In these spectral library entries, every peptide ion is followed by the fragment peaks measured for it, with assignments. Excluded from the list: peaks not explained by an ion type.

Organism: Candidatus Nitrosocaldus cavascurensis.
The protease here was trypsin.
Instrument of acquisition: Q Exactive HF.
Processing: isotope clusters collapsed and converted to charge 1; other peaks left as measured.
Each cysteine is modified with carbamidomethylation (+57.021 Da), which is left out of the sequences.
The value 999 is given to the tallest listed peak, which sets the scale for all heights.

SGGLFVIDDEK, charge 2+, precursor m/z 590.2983
84.045 ... 20 = E-H2O immonium
84.081 ... 52 = K-NH3 immonium
86.097 ... 999 = L/I immonium
88.040 ... 15 = D immonium
117.066 ... 45 = a(2)
120.081 ... 186 = F immonium
129.102 ... 94 = y(1)-H2O
130.086 ... 34 = y(1)-NH3
143.118 ... 93 = internal-GL-CO
145.061 ... 112 = b(2)
147.113 ... 99 = y(1)
171.113 ... 32 = internal-GL
185.165 ... 21 = internal-VI-CO
201.123 ... 82 = internal-ID-CO
202.082 ... 458 = b(3)
213.160 ... 24 = internal-VI
217.082 ... 28 = internal-DE-CO
219.149 ... 70 = internal-FV-CO
228.134 ... 40 = internal-GGL
229.118 ... 28 = internal-ID
245.078 ... 16 = internal-DE
247.144 ... 95 = internal-FV
258.144 ... 83 = y(2)-H2O
276.155 ... 179 = y(2)
287.171 ... 298 = a(4)
297.156 ... 45 = b(4)-H2O
315.166 ... 153 = b(4)
344.145 ... 32 = internal-IDD
360.104 ... 27 = internal-DDE
375.203 ... 17 = internal-GGLF
391.181 ... 197 = y(3)
434.239 ... 72 = a(5)
444.221 ... 30 = b(5)-H2O
462.235 ... 65 = b(5)
473.185 ... 23 = internal-IDDE
488.197 ... 19 = y(4)-H2O
506.209 ... 261 = y(4)
533.307 ... 22 = a(6)
561.302 ... 17 = b(6)
601.286 ... 14 = y(5)-H2O
619.293 ... 365 = y(5)
700.354 ... 15 = y(6)-H2O
718.361 ... 308 = y(6)
865.429 ... 639 = y(7)
978.511 ... 34 = y(8)
1035.534 ... 56 = y(9)
Certainty: 99%

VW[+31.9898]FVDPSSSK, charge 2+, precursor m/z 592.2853
84.081 ... 34 = K-NH3 immonium
120.081 ... 86 = F immonium
129.102 ... 92 = y(1)-H2O
147.113 ... 29 = y(1)
234.145 ... 43 = y(2)
244.129 ... 25 = y(5)-H2O 2+
290.150 ... 69 = a(2)
318.145 ... 433 = b(2)
321.177 ... 74 = y(3)
359.155 ... 21 = internal-PSSS
362.171 ... 33 = internal-FVD
408.208 ... 43 = y(4)
437.220 ... 15 = a(3)
465.213 ... 106 = b(3)
487.249 ... 81 = y(5)-H2O
505.261 ... 999 = y(5)
580.237 ... 20 = internal-W[+31.9898]FVD
620.288 ... 286 = y(6)
719.357 ... 235 = y(7)
848.414 ... 15 = y(8)-H2O
866.425 ... 561 = y(8)
1067.469 ... 55 = y(9)-NH3
1084.492 ... 82 = y(9)
Certainty: 90%